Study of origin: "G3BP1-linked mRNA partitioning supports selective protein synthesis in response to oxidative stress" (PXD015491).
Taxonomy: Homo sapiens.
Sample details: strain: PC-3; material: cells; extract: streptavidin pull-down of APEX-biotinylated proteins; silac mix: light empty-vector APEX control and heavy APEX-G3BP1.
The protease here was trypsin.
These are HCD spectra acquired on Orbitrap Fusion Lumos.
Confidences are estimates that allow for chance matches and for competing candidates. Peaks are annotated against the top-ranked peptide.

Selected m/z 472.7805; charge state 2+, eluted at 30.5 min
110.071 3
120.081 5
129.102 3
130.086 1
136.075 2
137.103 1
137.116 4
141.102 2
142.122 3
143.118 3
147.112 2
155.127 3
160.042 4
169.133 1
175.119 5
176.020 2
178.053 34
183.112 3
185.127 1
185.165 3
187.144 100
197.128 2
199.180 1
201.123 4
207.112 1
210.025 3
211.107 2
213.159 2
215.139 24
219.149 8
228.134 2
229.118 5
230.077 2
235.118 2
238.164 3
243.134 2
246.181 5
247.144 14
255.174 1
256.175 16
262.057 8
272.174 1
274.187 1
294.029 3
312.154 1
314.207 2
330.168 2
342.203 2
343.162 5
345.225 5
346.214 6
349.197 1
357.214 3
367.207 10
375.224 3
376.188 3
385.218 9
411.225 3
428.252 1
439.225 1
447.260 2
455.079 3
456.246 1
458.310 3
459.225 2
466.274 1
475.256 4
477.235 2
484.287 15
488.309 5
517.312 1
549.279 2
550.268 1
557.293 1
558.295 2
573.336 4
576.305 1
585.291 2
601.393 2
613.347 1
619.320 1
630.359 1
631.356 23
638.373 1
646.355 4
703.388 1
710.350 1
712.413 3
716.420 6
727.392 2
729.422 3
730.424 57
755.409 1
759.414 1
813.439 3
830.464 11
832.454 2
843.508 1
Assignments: 155.127 y1; 256.175 y2; 385.218 y3; 484.287 y4; 631.356 y5; 730.424 y6; 843.508 y7; 215.139 b2; 314.207 b3; 137.116 y1-H2O; 238.164 y2-H2O; 367.207 y3-H2O; 466.274 y4-H2O; 613.347 y5-H2O; 712.413 y6-H2O; 197.128 b2-H2O; 187.144 a2; 185.165 internal IV-CO; 201.123 internal VE-CO; 211.107 internal VE-H2O; 213.159 internal IV; 219.149 internal VF-CO; 229.118 internal VE; 247.144 internal VF; 312.154 internal VET-H2O; 330.168 internal VET; 346.214 internal VFV; 376.188 internal FVE; 475.256 internal VFVE; 477.235 internal FVET; 120.081 immonium F
First choice: TIVFVETK[Label:13C(6)15N(2)]
Confidence: 0.50
Alternative assignments: TLVFVETK[Label:13C(6)15N(2)] 0.50
Neutral mass: 943.546 Da